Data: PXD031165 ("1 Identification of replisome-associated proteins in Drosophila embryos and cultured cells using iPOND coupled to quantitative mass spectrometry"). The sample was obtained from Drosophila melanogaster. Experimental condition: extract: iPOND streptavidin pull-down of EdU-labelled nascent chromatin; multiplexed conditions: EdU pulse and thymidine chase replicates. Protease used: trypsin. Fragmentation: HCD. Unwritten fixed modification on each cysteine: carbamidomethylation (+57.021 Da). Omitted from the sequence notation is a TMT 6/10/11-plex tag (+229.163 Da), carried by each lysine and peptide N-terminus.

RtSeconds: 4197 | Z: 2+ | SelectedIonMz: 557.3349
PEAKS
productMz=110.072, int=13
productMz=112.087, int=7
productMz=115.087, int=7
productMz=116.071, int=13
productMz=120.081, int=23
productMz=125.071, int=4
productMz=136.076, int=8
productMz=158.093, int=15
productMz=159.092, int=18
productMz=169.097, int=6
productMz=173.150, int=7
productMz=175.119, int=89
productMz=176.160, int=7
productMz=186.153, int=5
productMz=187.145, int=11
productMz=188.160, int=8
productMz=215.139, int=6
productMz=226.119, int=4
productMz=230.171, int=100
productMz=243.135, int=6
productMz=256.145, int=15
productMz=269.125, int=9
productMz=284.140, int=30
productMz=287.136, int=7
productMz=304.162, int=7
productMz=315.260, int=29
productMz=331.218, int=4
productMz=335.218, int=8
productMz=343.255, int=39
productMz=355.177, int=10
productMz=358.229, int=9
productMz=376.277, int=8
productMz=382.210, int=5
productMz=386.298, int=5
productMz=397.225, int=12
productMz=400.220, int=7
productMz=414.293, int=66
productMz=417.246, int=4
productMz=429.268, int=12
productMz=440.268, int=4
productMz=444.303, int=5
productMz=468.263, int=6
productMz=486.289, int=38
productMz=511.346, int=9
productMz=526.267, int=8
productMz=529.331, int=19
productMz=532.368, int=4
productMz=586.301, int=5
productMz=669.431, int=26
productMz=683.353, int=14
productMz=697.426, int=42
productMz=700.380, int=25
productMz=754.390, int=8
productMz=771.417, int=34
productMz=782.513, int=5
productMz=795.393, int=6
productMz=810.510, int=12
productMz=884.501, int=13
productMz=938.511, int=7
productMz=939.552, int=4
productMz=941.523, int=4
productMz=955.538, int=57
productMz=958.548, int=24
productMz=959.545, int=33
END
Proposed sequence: IAPWLER
Confidence: secure
Mods: only the fixed ones | Molecular formula: C50[13C]4H85N12[15N]O12 | Theoretical neutral mass: 1112.6545 Da | Mass error: +0.7 ppm | Backbone bonds with an ion: 6 of 6 | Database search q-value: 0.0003 | Protein's organism: Drosophila melanogaster
Fragment annotation: 112.087: immonium R-NH3 | 158.093: y1-NH3 | 159.092: immonium W | 169.097: internal AP | 175.119: y1 | 215.139: internal LE-CO | 230.171: intact tag | 243.135: internal LE | 256.145: internal PW-CO | 284.140: internal PW | 287.136: y2-NH3 | 304.162: y2 | 315.260: a1 | 343.255: b1 | 355.177: internal APW | 386.298: a2 | 397.225: internal PWL | 400.220: y3-NH3 | 414.293: b2 | 417.246: y3 | 468.263: internal APWL | 511.346: b3 | 526.267: internal PWLE | 586.301: y4-NH3 | 669.431: a4 | 683.353: y5-NH3 | 697.426: b4 | 700.380: y5 | 754.390: y6-NH3 | 771.417: y6 | 782.513: a5 | 810.510: b5 | 939.552: b6